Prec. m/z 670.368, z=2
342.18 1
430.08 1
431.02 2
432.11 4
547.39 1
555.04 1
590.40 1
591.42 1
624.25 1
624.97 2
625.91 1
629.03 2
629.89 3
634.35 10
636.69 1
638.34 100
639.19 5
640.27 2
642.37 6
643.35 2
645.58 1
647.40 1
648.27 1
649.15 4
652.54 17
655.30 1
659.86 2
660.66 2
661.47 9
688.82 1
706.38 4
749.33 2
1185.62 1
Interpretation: no confident match

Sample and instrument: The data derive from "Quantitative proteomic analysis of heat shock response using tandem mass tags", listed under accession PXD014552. Sample source (organism): Saccharomyces cerevisiae. Sample details: run type: fraction series; method: TMT 2-plex, multinotch SPS-MS3, Orbitrap Fusion; fraction: fraction 19. The fragment scans are low resolution (about ±0.5 m/z).